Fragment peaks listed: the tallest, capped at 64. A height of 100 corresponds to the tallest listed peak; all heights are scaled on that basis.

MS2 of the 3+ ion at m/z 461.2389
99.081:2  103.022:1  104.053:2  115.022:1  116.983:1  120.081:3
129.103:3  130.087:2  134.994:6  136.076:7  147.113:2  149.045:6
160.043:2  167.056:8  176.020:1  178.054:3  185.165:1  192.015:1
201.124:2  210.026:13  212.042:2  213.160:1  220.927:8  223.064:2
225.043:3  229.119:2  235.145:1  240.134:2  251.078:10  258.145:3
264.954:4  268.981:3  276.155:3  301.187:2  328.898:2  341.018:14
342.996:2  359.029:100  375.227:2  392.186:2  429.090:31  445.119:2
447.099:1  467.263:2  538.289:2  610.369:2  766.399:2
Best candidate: EKNIMDLYVEK, 90%
Mods: none; Calculated monoisotopic mass: 1380.6959 Da; Precursor mass error: -0.7 ppm; Matched intensity: 12%; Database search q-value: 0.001; Protein: Isoform 2 of Interleukin-36 beta (IL36B, Q9NZH7-2); Organism: Homo sapiens; Measured neutral mass: 1380.695 Da; Residues whose order the peaks leave open: E1-K2, N3-M5, D6-L7
Annotation: M immonium (104.053), y1-H2O (129.103), y1-NH3 (130.087), Y immonium (136.076), y1 (147.113), b2-H2O (240.134), b2 (258.145), y2 (276.155), y3 (375.227), b4-H2O (467.263), y4 (538.289), y6 (766.399)

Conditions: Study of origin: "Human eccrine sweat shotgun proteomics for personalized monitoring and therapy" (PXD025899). The sample was obtained from Homo sapiens. Recorded for this sample: material: eccrine sweat; clinical group: healthy. enzyme=trypsin. Spectra were acquired on Q Exactive Plus. Fragment peaks have been charge-reduced to 1+ wherever their charge could be determined.